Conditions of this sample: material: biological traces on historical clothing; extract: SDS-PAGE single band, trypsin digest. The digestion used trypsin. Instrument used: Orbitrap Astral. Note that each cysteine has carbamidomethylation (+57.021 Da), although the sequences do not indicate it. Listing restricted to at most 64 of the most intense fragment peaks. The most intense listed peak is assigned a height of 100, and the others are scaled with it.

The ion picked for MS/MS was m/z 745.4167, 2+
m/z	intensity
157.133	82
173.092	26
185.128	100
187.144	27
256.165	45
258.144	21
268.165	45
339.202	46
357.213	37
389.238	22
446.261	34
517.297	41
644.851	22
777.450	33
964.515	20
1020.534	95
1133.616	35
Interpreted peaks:
* 389.238 = y3
* 446.261 = y4
* 517.297 = y5
* 777.450 = y7
* 1020.534 = y10
* 1133.616 = y11
* 185.128 = b2
* 256.165 = b3
* 357.213 = b4
* 258.144 = y2-18
* 339.202 = b4-18
* 157.133 = a2
* 173.092 = internal AT
Best candidate: ALATLGDAFLAGIEK
Conf.: 99%
Mods: none | Molecular formula: C68H112N16O21 | Bond coverage: 8 of 14 | Measured neutral mass: 1488.819 Da | Residues whose order the peaks leave open: A1-L2, G6-A8, F9-L10, I13-K15